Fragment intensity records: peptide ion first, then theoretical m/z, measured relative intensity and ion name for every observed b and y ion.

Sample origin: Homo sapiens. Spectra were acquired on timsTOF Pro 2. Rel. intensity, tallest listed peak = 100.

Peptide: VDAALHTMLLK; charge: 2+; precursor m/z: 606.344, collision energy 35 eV
215.103 81 b2
286.140 43 b3
357.177 5 b4
373.281 60 y3
470.261 42 b5
504.321 38 y4
605.369 24 y5
607.320 45 b6
708.367 100 b7
742.428 45 y6
839.408 44 b8
855.512 44 y7
926.549 28 y8
952.492 57 b9
997.586 66 y9
1065.576 33 b10
1112.613 24 y10

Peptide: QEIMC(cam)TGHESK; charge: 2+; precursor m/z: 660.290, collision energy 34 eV
658.315 50 y6
818.346 100 y7
820.333 57 b7
949.387 85 y8
1062.471 59 y9
1086.434 61 b9

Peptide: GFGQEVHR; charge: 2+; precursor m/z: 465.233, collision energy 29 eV
262.119 33 b3
312.178 47 y2
411.246 4 y3
519.220 39 b5
540.289 94 y4
668.347 72 y5
725.369 100 y6

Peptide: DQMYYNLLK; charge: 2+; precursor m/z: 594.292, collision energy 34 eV
244.093 52 b2
260.197 45 y2
373.281 52 y3
375.133 68 b3
487.324 92 y4
538.197 33 b4
650.387 40 y5
701.260 50 b5
813.451 56 y6
944.491 100 y7
1041.471 48 b8

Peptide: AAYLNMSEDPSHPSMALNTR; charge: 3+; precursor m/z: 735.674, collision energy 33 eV
306.145 58 b3
419.229 77 b4
605.803 86 y11++
663.317 88 y12++
664.312 60 b6
727.838 62 y13++
771.354 88 y14++
792.403 35 y7
836.875 100 y15++
889.456 88 y8
893.896 99 y16++
950.438 58 y17++
995.414 42 b9
1026.515 59 y9
1031.970 20 y18++
1210.600 67 y11

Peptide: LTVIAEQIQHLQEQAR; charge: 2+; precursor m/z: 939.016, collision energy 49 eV
314.207 39 b3
427.292 68 b4
498.329 82 b5
503.257 64 y4
627.371 39 b6
631.316 59 y5
744.400 97 y6
755.430 35 b7
868.514 73 b8
881.459 100 y7
996.572 35 b9
1009.517 69 y8
1122.601 47 y9
1133.631 13 b10
1250.660 84 y10
1379.703 50 y11
1450.740 48 y12
1563.824 6 y13

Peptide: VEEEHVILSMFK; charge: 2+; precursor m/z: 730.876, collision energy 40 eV
294.181 71 y2
358.161 88 b3
425.222 59 y3
512.254 49 y4
624.262 100 b5
625.338 65 y5
723.331 74 b6
738.422 44 y6
836.415 88 b7
837.490 72 y7
949.499 56 b8
974.549 49 y8
1036.531 74 b9
1103.592 47 y9
1167.571 37 b10
1232.634 56 y10

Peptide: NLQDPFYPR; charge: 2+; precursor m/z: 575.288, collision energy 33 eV
356.193 24 b3
435.235 25 y3
471.220 16 b4
679.356 100 y5
794.383 43 y6
922.442 21 y7

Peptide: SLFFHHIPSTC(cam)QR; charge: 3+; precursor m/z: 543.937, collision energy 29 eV
232.108 42 y3++
348.192 38 b3
374.674 31 y6++
495.260 25 b4
564.256 35 y4
568.275 46 y9++
632.319 24 b5
641.809 72 y10++
651.288 42 y5
715.343 50 y11++
748.341 100 y6
769.378 42 b6
861.425 30 y7
882.462 20 b7
998.484 28 y8

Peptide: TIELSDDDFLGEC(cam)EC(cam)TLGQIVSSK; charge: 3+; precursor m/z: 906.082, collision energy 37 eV
215.139 45 b2
321.177 59 y3
344.182 20 b3
420.245 29 y4
457.266 27 b4
533.329 67 y5
546.790 15 y10++
611.311 30 y11++
659.325 25 b6
661.388 33 y6
691.326 26 y12++
718.409 100 y7
774.352 10 b7
784.358 43 y14++
831.493 12 y8
840.900 32 y15++
889.379 16 b8
914.434 22 y16++
932.541 19 y9
1036.447 22 b9
1092.572 17 y10
1130.491 19 y20++
1149.531 32 b10
1206.552 24 b11
1221.614 97 y11
1335.595 12 b12
1381.645 22 y12
1567.709 23 y14
1624.668 44 b14

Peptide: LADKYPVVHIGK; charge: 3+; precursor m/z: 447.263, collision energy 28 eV
317.218 85 y3
454.277 81 y4
553.346 58 y5
591.314 86 b5
652.414 100 y6
749.467 64 y7
886.503 57 b8
912.530 78 y8
1023.562 49 b9
1040.625 21 y9

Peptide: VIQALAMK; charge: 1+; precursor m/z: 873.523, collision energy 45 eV
341.218 61 b3
349.190 71 y3
412.255 53 b4
525.340 59 b5
533.312 61 y5
596.377 100 b6
661.370 31 y6
727.417 30 b7
774.454 39 y7

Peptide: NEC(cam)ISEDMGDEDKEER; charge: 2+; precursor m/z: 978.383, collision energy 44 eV
304.162 66 y2
404.123 81 b3
433.204 75 y3
517.208 89 b4
561.299 100 y4
604.240 42 b5
733.282 88 b6
805.369 97 y6
848.309 72 b7
920.396 72 y7
977.417 45 y8
1108.458 59 y9
1439.559 18 y12